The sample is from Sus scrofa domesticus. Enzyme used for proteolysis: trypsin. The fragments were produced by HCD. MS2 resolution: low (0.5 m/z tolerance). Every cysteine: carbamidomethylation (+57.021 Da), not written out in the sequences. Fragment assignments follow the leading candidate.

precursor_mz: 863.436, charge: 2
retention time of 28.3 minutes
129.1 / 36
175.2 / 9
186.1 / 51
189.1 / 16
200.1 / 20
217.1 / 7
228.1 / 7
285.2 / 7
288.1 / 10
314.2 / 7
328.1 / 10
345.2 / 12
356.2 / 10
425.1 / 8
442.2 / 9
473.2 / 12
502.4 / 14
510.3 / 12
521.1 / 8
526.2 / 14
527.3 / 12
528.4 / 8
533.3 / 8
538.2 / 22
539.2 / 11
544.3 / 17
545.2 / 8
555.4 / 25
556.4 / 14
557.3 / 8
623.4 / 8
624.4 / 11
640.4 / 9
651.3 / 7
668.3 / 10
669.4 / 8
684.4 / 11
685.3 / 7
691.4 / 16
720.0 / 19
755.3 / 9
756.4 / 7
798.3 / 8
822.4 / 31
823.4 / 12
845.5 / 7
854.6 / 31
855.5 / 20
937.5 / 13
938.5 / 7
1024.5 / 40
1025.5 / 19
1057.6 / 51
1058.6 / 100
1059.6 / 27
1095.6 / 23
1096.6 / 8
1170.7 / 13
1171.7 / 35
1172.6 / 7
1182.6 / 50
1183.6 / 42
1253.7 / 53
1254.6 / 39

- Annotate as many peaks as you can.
  175.2: y1 +R, 822.4: y8, 937.5: y9 +D, 1024.5: y10 +S, 1095.6: y11 +A, 1182.6: y12 +S, 1253.7: y13 +A, 720.0: y15²⁺ +GK, 189.1: b2 +MG, 288.1: b3 +V, 473.2: b5 +GK, 544.3: b6 +A, 228.1: y2-H2O, 526.2: b6-H2O, 684.4: b8-H2O, 328.1: y3-NH3 or b4-NH3, 345.2: b4 or y3, 691.4: y14²⁺ or b15²⁺, 854.6: precursor-H2O²⁺, 545.2: b6 iso1, 823.4: y8 iso1, 938.5: y9 iso1, 1025.5: y10 iso1, 1096.6: y11 iso1, 1183.6: y12 iso1, 1254.6: y13 iso1

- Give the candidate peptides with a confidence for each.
  MGVGKASASDGSSFVVAR
Match probability: 99%
Next best: n/a

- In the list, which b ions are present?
  b2, b3, b5 and b6.